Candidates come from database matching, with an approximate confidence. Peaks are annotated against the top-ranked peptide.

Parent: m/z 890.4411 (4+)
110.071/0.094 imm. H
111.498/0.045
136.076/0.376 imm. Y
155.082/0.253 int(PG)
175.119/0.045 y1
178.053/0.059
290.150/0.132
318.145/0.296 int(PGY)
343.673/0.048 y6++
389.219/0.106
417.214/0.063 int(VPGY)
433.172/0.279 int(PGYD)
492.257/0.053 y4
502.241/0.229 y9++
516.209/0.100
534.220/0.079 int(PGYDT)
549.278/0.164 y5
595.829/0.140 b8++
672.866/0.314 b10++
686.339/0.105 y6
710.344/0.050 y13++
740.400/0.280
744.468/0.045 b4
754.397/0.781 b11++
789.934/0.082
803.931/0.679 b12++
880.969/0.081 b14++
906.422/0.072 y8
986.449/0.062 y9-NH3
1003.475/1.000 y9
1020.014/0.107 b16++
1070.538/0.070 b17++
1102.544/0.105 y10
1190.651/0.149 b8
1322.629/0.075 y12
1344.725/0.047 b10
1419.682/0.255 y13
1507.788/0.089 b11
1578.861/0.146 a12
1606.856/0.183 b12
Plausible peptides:
1) [TMTpro]-SRPVPGYEPGYVPGYDTPGYVPGYHGPGYR (near certain)
Mods: a TMTpro tag on the N-terminus | Calculated mass: 3557.7329 Da | Mass error: +0.7 ppm | Matched intensity: 89% | Bond coverage: 16 of 29 | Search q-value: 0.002 | Taxon: Mus musculus | Precursor neutral mass: 3557.735 Da | Termini: one end was not made by the enzyme

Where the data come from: Species listed for the study: Acyrthosiphon pisum and Mus musculus. Sample conditions: material: tissue membrane protein fraction (pooled TMT mix of six tissues); tmt channels: kidney, heart, brain, liver, brown adipose tissue, white adipose tissue (2 replicates each), tissue mixture; extract: SDC-ACE enriched de-palmitoylated peptides; method: TMTpro labelling, high pH RP fractionation, Orbitrap Exploris 480, HCD; fraction: high pH fraction 05. The digestion used trypsin. Acquired with HCD fragmentation.